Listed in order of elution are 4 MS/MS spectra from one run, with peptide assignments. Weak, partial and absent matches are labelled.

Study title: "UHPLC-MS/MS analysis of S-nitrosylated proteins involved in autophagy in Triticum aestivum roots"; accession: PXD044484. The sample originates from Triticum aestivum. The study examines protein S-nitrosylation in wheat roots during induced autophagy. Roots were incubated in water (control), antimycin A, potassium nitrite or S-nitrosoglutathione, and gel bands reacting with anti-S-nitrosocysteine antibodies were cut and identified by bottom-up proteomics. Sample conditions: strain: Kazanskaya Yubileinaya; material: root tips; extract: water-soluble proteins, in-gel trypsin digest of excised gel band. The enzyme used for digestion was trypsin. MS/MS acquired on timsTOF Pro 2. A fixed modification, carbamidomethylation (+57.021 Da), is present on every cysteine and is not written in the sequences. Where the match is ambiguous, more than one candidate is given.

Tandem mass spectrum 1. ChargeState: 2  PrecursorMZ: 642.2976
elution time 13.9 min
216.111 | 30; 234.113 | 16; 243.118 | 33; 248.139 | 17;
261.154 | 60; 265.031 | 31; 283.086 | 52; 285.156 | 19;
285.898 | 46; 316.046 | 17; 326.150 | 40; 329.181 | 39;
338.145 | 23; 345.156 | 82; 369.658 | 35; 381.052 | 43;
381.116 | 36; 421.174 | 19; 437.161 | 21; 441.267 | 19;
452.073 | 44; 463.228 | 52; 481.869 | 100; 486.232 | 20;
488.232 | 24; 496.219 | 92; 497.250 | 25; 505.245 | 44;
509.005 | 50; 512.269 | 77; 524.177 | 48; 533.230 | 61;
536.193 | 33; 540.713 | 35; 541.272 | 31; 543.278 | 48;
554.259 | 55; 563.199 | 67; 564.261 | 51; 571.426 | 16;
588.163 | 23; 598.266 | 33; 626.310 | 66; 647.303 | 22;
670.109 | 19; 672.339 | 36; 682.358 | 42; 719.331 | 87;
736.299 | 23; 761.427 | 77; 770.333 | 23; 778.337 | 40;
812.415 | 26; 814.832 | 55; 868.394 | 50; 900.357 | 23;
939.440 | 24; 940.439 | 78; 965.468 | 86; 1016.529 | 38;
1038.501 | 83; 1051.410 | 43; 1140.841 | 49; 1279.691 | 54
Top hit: NMVAGESVYGEK, probability 90%
Mods: none
Calculated monoisotopic mass: 1282.5864 Da
Share of listed intensity explained: 9%
Measured neutral mass: 1282.581 Da
Stretches of unproven order: N1-M2, G5-K12
What each peak is:
216.111 | 30 (?); 234.113 | 16 (?); 243.118 | 33 (?); 248.139 | 17 (?);
261.154 | 60 (?); 265.031 | 31 (?); 283.086 | 52 (?); 285.156 | 19 (?);
285.898 | 46 (?); 316.046 | 17 (?); 326.150 | 40 (?); 329.181 | 39 (?);
338.145 | 23 (?); 345.156 | 82 (b3); 369.658 | 35 (?); 381.052 | 43 (?);
381.116 | 36 (?); 421.174 | 19 (?); 437.161 | 21 (?); 441.267 | 19 (?);
452.073 | 44 (?); 463.228 | 52 (?); 481.869 | 100 (?); 486.232 | 20 (?);
488.232 | 24 (?); 496.219 | 92 (?); 497.250 | 25 (?); 505.245 | 44 (?);
509.005 | 50 (?); 512.269 | 77 (?); 524.177 | 48 (?); 533.230 | 61 (?);
536.193 | 33 (?); 540.713 | 35 (?); 541.272 | 31 (?); 543.278 | 48 (?);
554.259 | 55 (?); 563.199 | 67 (?); 564.261 | 51 (?); 571.426 | 16 (?);
588.163 | 23 (?); 598.266 | 33 (?); 626.310 | 66 (?); 647.303 | 22 (?);
670.109 | 19 (?); 672.339 | 36 (?); 682.358 | 42 (?); 719.331 | 87 (?);
736.299 | 23 (?); 761.427 | 77 (?); 770.333 | 23 (?); 778.337 | 40 (?);
812.415 | 26 (?); 814.832 | 55 (?); 868.394 | 50 (y8); 900.357 | 23 (?);
939.440 | 24 (y9); 940.439 | 78 (?); 965.468 | 86 (?); 1016.529 | 38 (?);
1038.501 | 83 (y10); 1051.410 | 43 (?); 1140.841 | 49 (?); 1279.691 | 54 (?)

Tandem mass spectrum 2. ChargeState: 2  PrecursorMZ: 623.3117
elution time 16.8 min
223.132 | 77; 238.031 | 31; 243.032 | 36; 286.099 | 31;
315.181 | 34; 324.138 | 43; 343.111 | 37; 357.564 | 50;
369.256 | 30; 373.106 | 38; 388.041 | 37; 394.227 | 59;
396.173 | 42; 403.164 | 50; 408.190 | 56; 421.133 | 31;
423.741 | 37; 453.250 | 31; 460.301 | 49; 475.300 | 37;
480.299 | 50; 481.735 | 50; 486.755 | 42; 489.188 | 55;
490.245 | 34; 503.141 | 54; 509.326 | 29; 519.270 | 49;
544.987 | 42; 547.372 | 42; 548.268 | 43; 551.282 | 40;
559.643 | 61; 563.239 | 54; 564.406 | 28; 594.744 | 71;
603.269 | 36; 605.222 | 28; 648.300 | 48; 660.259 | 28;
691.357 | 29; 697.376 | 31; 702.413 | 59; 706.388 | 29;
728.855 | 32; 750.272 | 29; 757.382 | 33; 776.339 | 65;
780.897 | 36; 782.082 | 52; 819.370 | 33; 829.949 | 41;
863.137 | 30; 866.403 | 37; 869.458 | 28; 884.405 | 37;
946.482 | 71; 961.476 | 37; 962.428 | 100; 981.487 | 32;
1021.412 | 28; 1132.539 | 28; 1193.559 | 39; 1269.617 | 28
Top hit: LAVWDTAGQER, probability 90%
Mods: none
Calculated monoisotopic mass: 1244.6149 Da
Share of listed intensity explained: 8%
Measured neutral mass: 1244.609 Da
Stretches of unproven order: A2-V3, D5-A7, G8-R11
What each peak is:
223.132 | 77 (?); 238.031 | 31 (?); 243.032 | 36 (?); 286.099 | 31 (?);
315.181 | 34 (?); 324.138 | 43 (?); 343.111 | 37 (?); 357.564 | 50 (?);
369.256 | 30 (?); 373.106 | 38 (?); 388.041 | 37 (?); 394.227 | 59 (?);
396.173 | 42 (?); 403.164 | 50 (?); 408.190 | 56 (?); 421.133 | 31 (?);
423.741 | 37 (?); 453.250 | 31 (?); 460.301 | 49 (?); 475.300 | 37 (?);
480.299 | 50 (?); 481.735 | 50 (?); 486.755 | 42 (?); 489.188 | 55 (?);
490.245 | 34 (?); 503.141 | 54 (?); 509.326 | 29 (?); 519.270 | 49 (?);
544.987 | 42 (?); 547.372 | 42 (?); 548.268 | 43 (?); 551.282 | 40 (?);
559.643 | 61 (?); 563.239 | 54 (?); 564.406 | 28 (?); 594.744 | 71 (?);
603.269 | 36 (?); 605.222 | 28 (?); 648.300 | 48 (?); 660.259 | 28 (?);
691.357 | 29 (?); 697.376 | 31 (?); 702.413 | 59 (?); 706.388 | 29 (?);
728.855 | 32 (?); 750.272 | 29 (?); 757.382 | 33 (b7); 776.339 | 65 (y7);
780.897 | 36 (?); 782.082 | 52 (?); 819.370 | 33 (?); 829.949 | 41 (?);
863.137 | 30 (?); 866.403 | 37 (?); 869.458 | 28 (?); 884.405 | 37 (?);
946.482 | 71 (?); 961.476 | 37 (?); 962.428 | 100 (y8); 981.487 | 32 (?);
1021.412 | 28 (?); 1132.539 | 28 (y10); 1193.559 | 39 (?); 1269.617 | 28 (?)

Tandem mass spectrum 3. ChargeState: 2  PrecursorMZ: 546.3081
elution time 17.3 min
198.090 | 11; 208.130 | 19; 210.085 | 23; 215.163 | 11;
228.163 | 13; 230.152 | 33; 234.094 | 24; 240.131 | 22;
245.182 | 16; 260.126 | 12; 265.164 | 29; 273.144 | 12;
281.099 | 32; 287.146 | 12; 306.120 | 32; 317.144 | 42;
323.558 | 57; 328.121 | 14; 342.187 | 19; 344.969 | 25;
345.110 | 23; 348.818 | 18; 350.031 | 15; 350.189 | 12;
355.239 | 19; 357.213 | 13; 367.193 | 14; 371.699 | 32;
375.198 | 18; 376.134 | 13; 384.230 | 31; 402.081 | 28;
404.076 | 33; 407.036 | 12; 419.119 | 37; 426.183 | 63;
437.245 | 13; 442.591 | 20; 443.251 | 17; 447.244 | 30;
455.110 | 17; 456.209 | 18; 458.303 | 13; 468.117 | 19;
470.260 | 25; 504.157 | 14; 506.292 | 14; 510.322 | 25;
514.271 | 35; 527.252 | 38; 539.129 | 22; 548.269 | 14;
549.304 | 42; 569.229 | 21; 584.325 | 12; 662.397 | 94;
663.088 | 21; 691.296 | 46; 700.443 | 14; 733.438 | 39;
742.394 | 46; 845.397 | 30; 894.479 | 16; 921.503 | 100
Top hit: LGSTAIGLMTK, probability 90%
Mods: none
Calculated monoisotopic mass: 1090.6056 Da
Share of listed intensity explained: 20%
Measured neutral mass: 1090.602 Da
Stretches of unproven order: L1-G2, S3-T4, G7-K11
What each peak is:
198.090 | 11 (?); 208.130 | 19 (?); 210.085 | 23 (?); 215.163 | 11 (?);
228.163 | 13 (?); 230.152 | 33 (a3); 234.094 | 24 (?); 240.131 | 22 (b3-H2O);
245.182 | 16 (?); 260.126 | 12 (?); 265.164 | 29 (?); 273.144 | 12 (?);
281.099 | 32 (?); 287.146 | 12 (?); 306.120 | 32 (?); 317.144 | 42 (?);
323.558 | 57 (?); 328.121 | 14 (?); 342.187 | 19 (?); 344.969 | 25 (?);
345.110 | 23 (?); 348.818 | 18 (?); 350.031 | 15 (?); 350.189 | 12 (?);
355.239 | 19 (?); 357.213 | 13 (?); 367.193 | 14 (?); 371.699 | 32 (?);
375.198 | 18 (?); 376.134 | 13 (?); 384.230 | 31 (?); 402.081 | 28 (?);
404.076 | 33 (?); 407.036 | 12 (?); 419.119 | 37 (?); 426.183 | 63 (?);
437.245 | 13 (?); 442.591 | 20 (?); 443.251 | 17 (?); 447.244 | 30 (?);
455.110 | 17 (?); 456.209 | 18 (?); 458.303 | 13 (?); 468.117 | 19 (?);
470.260 | 25 (?); 504.157 | 14 (?); 506.292 | 14 (?); 510.322 | 25 (?);
514.271 | 35 (?); 527.252 | 38 (?); 539.129 | 22 (?); 548.269 | 14 (?);
549.304 | 42 (y5); 569.229 | 21 (?); 584.325 | 12 (?); 662.397 | 94 (y6);
663.088 | 21 (?); 691.296 | 46 (?); 700.443 | 14 (?); 733.438 | 39 (y7);
742.394 | 46 (?); 845.397 | 30 (?); 894.479 | 16 (?); 921.503 | 100 (y9)

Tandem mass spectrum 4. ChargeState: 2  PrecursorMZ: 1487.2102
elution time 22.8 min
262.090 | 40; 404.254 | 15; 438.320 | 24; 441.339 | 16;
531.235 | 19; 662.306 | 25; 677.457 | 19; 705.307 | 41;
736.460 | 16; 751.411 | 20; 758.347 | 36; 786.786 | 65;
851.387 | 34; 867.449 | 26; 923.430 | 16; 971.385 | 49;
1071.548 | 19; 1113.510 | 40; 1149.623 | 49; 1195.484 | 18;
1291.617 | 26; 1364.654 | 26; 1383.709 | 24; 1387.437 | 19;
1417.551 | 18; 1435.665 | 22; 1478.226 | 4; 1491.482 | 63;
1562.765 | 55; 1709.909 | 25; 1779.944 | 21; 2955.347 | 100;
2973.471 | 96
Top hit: NM[Oxidation]ITGTSQADCAVLIIDSTTGGFEAGISK, probability 35%
Measured neutral mass: 2972.406 Da
What each peak is:
262.090 | 40 (b2); 404.254 | 15 (y4); 438.320 | 24 (?); 441.339 | 16 (?);
531.235 | 19 (?); 662.306 | 25 (?); 677.457 | 19 (?); 705.307 | 41 (?);
736.460 | 16 (?); 751.411 | 20 (y7); 758.347 | 36 (?); 786.786 | 65 (?);
851.387 | 34 (?); 867.449 | 26 (?); 923.430 | 16 (?); 971.385 | 49 (?);
1071.548 | 19 (?); 1113.510 | 40 (?); 1149.623 | 49 (?); 1195.484 | 18 (b11);
1291.617 | 26 (y26-NH3^2); 1364.654 | 26 (y14-H2O); 1383.709 | 24 (?); 1387.437 | 19 (?);
1417.551 | 18 (?); 1435.665 | 22 (?); 1478.226 | 4 (parent-H2O^2); 1491.482 | 63 (?);
1562.765 | 55 (?); 1709.909 | 25 (?); 1779.944 | 21 (?); 2955.347 | 100 (?);
2973.471 | 96 (?)